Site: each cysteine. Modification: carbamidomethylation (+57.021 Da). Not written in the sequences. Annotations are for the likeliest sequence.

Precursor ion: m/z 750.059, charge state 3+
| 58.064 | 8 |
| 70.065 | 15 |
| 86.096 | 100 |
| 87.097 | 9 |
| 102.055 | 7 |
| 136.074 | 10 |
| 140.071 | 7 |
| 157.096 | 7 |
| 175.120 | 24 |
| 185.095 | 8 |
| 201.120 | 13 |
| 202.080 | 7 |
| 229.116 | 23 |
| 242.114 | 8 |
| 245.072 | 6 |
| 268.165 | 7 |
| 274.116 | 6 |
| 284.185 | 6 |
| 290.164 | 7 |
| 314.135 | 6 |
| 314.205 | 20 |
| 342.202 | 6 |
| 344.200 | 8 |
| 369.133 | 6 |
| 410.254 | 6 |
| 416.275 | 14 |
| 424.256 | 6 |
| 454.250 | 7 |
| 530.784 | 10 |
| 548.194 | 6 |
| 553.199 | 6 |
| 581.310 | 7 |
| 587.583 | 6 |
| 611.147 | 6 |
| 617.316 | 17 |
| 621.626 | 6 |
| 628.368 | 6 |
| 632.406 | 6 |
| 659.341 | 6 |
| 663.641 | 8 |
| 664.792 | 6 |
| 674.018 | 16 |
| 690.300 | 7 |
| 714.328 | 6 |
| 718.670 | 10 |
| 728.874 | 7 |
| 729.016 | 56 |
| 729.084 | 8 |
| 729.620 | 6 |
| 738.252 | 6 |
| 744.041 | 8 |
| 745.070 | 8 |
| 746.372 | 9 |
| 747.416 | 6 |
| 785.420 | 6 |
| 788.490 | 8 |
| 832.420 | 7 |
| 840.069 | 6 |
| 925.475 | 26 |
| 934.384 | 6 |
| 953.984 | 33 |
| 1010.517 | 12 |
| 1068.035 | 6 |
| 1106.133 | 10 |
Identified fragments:
mz,ion
86.10,immonium L/I
953.98,y18++
925.48,y17++
175.12,y1
229.12,b2
314.21,a3
674.02,y19+++
70.07,immonium P
201.12,a2
1010.52,y19++
530.78,b10++
746.37,y7
744.04,prec-H2O+++
102.06,immonium E
268.17,int. IGP
202.08,int. SGG
1068.04,y20++
659.34,y6
342.20,b3
What it could be:
- LDIGPVVDNHIDTLSGGELQR: 0.90
Chemical formula: C96H158N28O34; Calculated mass: 2247.1495 Da; Bonds covered: 8 of 20; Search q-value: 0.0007; Taxon: Haloferax mediterranei; Residues the ladder does not order: P5-H10, I11-L14, G16-Q20

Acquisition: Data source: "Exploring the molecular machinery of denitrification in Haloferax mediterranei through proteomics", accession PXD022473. Taxon: Haloferax mediterranei ATCC 33500. The digestion used trypsin. Acquired with CID fragmentation.